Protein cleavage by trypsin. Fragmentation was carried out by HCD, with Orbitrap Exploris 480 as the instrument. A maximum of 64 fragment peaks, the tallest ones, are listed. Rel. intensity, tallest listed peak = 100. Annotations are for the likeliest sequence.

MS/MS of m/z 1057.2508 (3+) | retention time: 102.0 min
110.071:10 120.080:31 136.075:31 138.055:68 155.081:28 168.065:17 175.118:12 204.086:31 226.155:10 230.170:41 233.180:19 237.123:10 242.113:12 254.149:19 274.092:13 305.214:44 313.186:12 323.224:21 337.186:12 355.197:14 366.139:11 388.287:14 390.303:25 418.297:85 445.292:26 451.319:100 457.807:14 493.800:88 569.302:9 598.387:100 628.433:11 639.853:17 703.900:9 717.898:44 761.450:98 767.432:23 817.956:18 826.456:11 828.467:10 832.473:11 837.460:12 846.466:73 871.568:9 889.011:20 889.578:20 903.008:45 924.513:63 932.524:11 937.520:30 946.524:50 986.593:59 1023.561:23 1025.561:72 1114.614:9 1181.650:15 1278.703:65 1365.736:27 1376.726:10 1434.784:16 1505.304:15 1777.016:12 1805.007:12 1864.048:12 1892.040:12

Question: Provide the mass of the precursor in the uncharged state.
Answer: M = (m/z − 1.00728) × 3 = 3168.731 Da.

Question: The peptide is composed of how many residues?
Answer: Number of residues: 23.

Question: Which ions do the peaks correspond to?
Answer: y(1)+ +K(tmtpro) at 451.319, y(2)+ +F at 598.387, y(3)+ +Y at 761.450, y(4)+ +Y at 924.513, y(5)+ +T at 1025.561, y(7)+ +GV at 1181.650, y(8)+ +P at 1278.703, y(8)++ at 639.853, y(9)+ +S at 1365.736, y(22)++ at 1376.726, b(1)+ +(tmtpro)-L at 418.297, b(3)+ +PI at 628.433, b(5)+ +SR at 871.568, b(6)+ +N(deam) at 986.593, b(6)++ at 493.800, b(10)+ at 1434.784, b(10)++ at 717.898, b(11)++ +V at 767.432, b(12)++ +T at 817.956, b(13)++ +G at 846.466, b(14)+ +L at 1805.007, b(14)++ at 903.008, b(15)+ +S at 1892.040, b(15)++ at 946.524, b(17)++ +PG at 1023.561, b(13)-H2O++ at 837.460, b(15)-H2O++ at 937.520, b(19)-H2O++ at 1114.614, a(1)+ at 390.303, a(14)+ at 1777.016, a(15)+ at 1864.048, internal PG at 155.081, internal SPG at 242.113, internal PGV at 254.149, internal GLSP at 355.197, internal PISRN(deam) at 569.302, immonium F at 120.080, immonium Y at 136.075, cleaved tag at 305.214

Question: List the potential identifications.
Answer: (tmtpro)-LPISRN(deam)TFAEVTGLSPGVTYYFK(tmtpro), very strong, 99%

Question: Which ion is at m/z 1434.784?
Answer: At m/z 1434.784 the ion is b(10)+, which denotes the first 10 residues (LPISRNTFAE), charge 1+.

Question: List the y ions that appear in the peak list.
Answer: y1, y2, y3, y4, y5, y7, y8, y9 and y22.

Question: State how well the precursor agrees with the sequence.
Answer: With a calculated m/z of 1057.2525, the error comes to -1.6 ppm.